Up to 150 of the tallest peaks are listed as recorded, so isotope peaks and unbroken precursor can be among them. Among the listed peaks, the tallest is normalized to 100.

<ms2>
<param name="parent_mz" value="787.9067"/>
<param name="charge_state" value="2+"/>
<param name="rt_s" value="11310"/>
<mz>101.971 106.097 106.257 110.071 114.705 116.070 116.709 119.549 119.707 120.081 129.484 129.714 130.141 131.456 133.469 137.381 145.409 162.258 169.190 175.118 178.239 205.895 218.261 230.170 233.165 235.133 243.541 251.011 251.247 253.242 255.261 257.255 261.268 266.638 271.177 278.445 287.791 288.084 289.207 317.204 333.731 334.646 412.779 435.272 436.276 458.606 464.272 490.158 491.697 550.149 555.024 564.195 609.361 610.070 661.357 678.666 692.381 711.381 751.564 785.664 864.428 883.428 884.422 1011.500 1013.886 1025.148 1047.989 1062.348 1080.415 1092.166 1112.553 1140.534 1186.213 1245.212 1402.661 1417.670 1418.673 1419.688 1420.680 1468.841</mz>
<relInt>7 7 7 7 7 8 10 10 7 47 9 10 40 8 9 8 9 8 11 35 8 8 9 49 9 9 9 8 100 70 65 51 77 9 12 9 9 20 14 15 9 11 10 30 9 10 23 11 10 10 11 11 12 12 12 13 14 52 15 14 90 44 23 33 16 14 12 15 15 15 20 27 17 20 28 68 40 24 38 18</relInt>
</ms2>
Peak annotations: 864.428 b6, 711.381 y5, 230.170 intact tag, 120.081 imm F, 883.428 y7, 130.141 reporter ion, 175.118 y1, 1011.500 b7, 435.272 y3, 1140.534 b8, 464.272 b2, 288.084 internal DGD, 317.204 b1, 692.381 b4, 289.207 a1, 271.177 y2-NH3, 436.276 y3 M+1
Rank 1: [TMT6plex]-SFIDGDFEFLR
Assignment confidence: 99%
Modifications: a TMT 6/10/11-plex tag on the N-terminus
Observed mass: 1573.799 Da
Order not fixed by the main ion series: I3-D4, G5-D6, F9-L10

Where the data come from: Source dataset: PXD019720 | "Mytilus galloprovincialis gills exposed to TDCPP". The sample material stems from Mytilus galloprovincialis. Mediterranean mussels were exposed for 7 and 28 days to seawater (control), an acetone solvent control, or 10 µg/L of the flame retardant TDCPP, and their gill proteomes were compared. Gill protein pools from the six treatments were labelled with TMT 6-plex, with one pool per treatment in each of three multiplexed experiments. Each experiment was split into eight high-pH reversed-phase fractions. The sample: run type: fraction series; material: gills; mixed conditions: control, solvent control (acetone) and TDCPP 10 µg/L at 7 and 28 days; extract: high pH reversed-phase peptide fraction; fraction: fraction 5. The protein sample was treated with trypsin for digestion. Measured on LTQ Orbitrap Elite.